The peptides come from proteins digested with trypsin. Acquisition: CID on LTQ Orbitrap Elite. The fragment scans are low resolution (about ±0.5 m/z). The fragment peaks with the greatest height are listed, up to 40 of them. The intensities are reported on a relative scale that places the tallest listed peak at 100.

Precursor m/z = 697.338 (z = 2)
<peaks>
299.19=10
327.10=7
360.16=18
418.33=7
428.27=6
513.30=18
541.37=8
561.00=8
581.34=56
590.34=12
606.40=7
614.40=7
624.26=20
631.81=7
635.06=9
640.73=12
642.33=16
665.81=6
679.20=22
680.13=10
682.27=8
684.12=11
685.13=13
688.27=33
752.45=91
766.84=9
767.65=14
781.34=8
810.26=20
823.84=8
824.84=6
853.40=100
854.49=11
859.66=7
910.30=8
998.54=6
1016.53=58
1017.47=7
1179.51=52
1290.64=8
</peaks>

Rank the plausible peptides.
1. LTYYTPDYMVK [firm, 99%]

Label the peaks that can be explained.
853.40 y7; 752.45 y6; 1016.53 y8; 581.34 y9-18^2; 1179.51 y9; 688.27 precursor-18^2; 624.26 b5-18; 360.16 b3-18 or y3-17; 513.30 a4; 642.33 b5; 640.73 y10^2; 590.34 y9^2; 854.49 b7; 541.37 b4; 418.33 y7-18^2; 631.81 y10-18^2; 614.40 a5; 1017.47 b8; 998.54 y8-18

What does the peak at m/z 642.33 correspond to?
Ion: b5. m/z: 642.33. Corresponds to the first 5 residues (LTYYT), charge 1+.

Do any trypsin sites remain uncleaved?
No missed cleavages.